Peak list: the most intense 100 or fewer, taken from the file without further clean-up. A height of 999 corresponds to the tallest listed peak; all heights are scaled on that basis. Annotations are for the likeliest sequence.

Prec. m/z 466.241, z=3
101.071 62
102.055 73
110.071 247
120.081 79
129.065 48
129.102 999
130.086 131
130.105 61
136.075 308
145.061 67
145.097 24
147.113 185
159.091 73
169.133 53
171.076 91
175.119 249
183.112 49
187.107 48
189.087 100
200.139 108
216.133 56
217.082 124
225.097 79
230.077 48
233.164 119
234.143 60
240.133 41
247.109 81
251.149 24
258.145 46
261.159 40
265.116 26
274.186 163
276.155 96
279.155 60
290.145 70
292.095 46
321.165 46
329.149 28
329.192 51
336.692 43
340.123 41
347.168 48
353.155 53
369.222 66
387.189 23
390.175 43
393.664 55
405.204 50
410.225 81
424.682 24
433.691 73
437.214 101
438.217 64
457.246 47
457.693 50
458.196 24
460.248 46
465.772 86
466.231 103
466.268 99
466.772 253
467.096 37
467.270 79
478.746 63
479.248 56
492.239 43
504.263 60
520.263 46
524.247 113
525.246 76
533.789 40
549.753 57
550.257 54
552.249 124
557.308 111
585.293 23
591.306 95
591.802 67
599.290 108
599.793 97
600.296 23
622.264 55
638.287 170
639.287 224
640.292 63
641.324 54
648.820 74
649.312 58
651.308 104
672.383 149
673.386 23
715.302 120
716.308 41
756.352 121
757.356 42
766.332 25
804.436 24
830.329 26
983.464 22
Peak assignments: y1 147.11 | y2 276.16 | y3 405.20 | y4 504.26 | y5 641.32 | y5++ 321.17 | y6 756.35 | y8 983.46 | y8++ 492.24 | y9++ 549.75 | y10++ 599.29 | b2 200.14 | y1-H2O 129.10 | y1-NH3 130.09 | y2-H2O 258.15 | y3-H2O 387.19 | b2-NH3 183.11 | imm(E) 102.06 | imm(H) 110.07 | y1-H2O iso1 130.11 | y9++ iso1 550.26 | y10++ iso1 599.79 | y10++ iso2 600.30 | y6 iso1 757.36
Possible identities:
* AKVDNIDHVEEK 99%
Formula: C59H97N17O22
Bond coverage: 9 of 11
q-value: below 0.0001
From protein: CYTH domain-containing protein (100113687, A0A7M7G1D1)
Species: Nasonia vitripennis
Order not shown by the fragments: A1-K2, N5-I6
Probable second peptide in the scan: SGM(ox)NSFDR/2 at m/z 465.19, with b2 145.06 | y1 175.12 | y2 290.15 | b3 292.10 | y3 437.21 | y4 524.25 | y5 638.29

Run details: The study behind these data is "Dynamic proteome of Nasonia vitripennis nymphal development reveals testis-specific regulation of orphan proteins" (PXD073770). Sample from Nasonia vitripennis. Proteomic profiling of heads, legs and testes of Nasonia vitripennis males across four successive pupal stages (white, red-eyed white, bicolor, black nymph), with a focus on testis differentiation. Each tissue and stage was sampled as three independent pools of 64 wasps. Enzyme used for proteolysis: trypsin. Tandem mass spectra were obtained on Q Exactive HF.